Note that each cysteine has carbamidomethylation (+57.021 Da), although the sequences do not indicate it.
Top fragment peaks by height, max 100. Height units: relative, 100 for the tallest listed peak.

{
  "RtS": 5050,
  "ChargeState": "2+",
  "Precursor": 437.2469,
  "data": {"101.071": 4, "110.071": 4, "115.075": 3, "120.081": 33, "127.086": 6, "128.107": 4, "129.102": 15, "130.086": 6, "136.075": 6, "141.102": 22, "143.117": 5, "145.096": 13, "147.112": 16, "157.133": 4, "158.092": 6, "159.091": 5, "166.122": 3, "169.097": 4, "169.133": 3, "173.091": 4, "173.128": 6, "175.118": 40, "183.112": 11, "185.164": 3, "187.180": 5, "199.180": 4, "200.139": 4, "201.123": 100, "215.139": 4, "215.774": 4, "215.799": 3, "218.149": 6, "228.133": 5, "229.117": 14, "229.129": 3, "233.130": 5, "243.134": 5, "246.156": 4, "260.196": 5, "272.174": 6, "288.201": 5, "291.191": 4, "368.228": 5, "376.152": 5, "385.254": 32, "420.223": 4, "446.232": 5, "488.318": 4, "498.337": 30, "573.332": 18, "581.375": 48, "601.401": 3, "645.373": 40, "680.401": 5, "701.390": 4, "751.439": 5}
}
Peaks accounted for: 158.092 (y1-NH3) | 175.118 (y1) | 201.123 (a2) | 229.117 (b2) | 288.201 (y2) | 368.228 (y3-NH3) | 376.152 (b3) | 385.254 (y3) | 498.337 (y4) | 581.375 (y5-CH4SO) | 645.373 (y5)
Leading candidate: DIM(+15.99)LPLR
Chance of being right: 0.99
Calculated mass: 872.4790 Da
Precursor error: +0.3 ppm
Matched intensity: 52%
Bonds covered: 5 of 6
Measured neutral mass: 872.479 Da
Stretches of unproven order: D1-I2

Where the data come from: Digestion was done with trypsin. Spectra from Q Exactive HF.